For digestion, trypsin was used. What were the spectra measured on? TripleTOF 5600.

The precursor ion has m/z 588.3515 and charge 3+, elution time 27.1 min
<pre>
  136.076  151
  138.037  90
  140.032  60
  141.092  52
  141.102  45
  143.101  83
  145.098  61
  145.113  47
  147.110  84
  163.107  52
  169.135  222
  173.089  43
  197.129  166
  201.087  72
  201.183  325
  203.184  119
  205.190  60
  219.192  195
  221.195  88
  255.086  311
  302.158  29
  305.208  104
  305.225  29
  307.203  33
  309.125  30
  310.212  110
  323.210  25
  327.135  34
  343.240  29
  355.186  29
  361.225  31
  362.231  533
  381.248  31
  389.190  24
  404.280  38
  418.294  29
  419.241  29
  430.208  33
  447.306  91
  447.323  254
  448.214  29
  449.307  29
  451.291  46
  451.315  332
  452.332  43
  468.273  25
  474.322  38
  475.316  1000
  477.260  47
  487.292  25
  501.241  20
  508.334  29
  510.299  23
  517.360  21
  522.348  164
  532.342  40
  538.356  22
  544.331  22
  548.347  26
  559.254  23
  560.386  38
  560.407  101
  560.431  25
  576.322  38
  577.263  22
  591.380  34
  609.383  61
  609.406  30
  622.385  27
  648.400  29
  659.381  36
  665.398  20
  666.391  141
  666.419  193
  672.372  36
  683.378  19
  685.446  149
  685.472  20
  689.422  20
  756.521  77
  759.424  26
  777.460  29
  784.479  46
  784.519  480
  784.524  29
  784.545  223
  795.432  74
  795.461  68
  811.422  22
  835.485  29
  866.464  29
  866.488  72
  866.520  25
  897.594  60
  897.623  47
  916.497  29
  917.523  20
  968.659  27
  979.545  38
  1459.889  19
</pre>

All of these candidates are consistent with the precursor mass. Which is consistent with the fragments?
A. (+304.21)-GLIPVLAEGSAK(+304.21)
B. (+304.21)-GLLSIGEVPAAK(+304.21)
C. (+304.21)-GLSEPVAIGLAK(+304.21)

Answer: A, (+304.21)-GLIPVLAEGSAK(+304.21). Matched b and y fragment ions: 12 for A, 4 for B and 4 for C.

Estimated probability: 99%
Peak annotations: 451.315 [y(1) +K(+304.21)], 522.348 [y(2) +A], 609.383 [y(3) +S], 666.419 [y(4) +G], 795.461 [y(5) +E], 866.488 [y(6) +A], 362.231 [b(1) +(+304.21)-G], 475.316 [b(2) +L], 685.446 [b(4) +IP], 784.524 [b(5) +V], 897.594 [b(6) +L], 968.659 [b(7) +A], 591.380 [y(3)-H2O], 648.400 [y(4)-H2O], 447.323 [a(2)], 560.407 [a(3)], 756.521 [a(5)], 310.212 [internal-IPV], 381.248 [internal-PVLA], 305.208 [whole tag]